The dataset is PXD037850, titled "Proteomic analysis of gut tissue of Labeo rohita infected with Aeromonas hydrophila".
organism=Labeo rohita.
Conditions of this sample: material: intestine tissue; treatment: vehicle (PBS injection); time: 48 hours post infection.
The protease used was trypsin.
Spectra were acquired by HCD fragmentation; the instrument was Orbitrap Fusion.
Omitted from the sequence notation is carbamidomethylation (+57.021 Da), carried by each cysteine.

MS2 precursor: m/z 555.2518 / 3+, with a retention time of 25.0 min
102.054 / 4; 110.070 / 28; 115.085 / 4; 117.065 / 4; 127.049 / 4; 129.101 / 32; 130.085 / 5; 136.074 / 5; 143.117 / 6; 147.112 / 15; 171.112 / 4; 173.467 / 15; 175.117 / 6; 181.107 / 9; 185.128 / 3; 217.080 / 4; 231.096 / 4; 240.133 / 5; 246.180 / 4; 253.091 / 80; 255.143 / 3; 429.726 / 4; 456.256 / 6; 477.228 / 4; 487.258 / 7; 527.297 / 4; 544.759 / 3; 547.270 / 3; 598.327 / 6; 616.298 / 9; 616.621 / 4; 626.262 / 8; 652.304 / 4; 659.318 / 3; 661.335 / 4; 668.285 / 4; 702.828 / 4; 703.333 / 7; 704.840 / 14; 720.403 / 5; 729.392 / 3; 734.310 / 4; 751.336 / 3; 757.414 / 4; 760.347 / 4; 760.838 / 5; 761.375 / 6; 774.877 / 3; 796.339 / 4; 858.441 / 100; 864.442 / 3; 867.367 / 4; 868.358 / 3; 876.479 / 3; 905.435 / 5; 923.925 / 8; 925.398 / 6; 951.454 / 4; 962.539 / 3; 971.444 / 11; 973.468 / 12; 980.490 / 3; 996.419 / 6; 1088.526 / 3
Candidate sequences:
* GSDTSQHSSDTSDLVK (prob. 0.99)
Mods: none; Monoisotopic mass: 1662.7333 Da; Error: +0.2 ppm; Neutral mass: 1662.734 Da; Residues the ladder does not order: G1-S2, S5-Q6, S8-L14
Assignments:
110.070  imm H
117.065  a2
127.049  b2-H2O
129.101  y1-H2O
130.085  y1-NH3
147.112  y1
246.180  y2
544.759  y10++
652.304  y12++
702.828  y13++
703.333  y13++ iso1
751.336  y14-H2O++
760.347  y14++
951.454  y9
1088.526  y10
Probably mixed in: HDPYAAPSPR (2+), giving y1 175.117, b2 253.091, y4 456.256, y6 598.327, y8 858.441, y9 973.468